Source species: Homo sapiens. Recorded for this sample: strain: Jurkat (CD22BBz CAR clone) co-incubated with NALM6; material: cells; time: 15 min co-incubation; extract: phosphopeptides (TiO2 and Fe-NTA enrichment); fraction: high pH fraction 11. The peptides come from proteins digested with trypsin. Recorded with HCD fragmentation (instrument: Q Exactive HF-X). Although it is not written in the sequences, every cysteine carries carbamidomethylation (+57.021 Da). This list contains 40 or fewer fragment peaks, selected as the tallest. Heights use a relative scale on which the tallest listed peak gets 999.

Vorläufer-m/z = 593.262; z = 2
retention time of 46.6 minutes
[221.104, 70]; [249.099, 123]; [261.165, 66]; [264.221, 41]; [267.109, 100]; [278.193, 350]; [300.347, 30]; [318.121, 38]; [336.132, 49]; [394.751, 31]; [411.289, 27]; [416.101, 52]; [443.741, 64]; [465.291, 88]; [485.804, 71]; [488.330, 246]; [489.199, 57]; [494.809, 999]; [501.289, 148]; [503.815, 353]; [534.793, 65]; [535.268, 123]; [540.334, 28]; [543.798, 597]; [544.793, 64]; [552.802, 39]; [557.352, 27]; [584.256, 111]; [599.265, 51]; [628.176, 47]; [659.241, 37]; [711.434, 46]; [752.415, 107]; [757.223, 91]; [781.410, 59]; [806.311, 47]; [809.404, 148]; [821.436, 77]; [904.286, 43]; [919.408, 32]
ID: EHS(+79.97)PDEFIK(+4.03) [high, 99%]
Mods: phosphorylation on S3 and a SILAC label on K9
Theoretical neutral mass: 1184.5053 Da
Intensity explained: 19%
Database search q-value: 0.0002
Source protein: N-myc-interactor (NMI, Q13287)
Taxon: Homo sapiens
Neutral mass: 1184.509 Da
Order taken from the database: E1-H2, P4-D5, I8-K9
Peaks accounted for: 249.099 = b2-H2O; 584.256 = prec-H2O^2+; 752.415 = y6; 267.109 = b2; 757.223 = b6-H2O; 821.436 = y7-H3PO4; 416.101 = b3-H2O; 336.132 = b3-H3PO4; 628.176 = b5-H2O; 904.286 = b7-H2O; 264.221 = y2; 919.408 = y7; 540.334 = y4; 411.289 = y3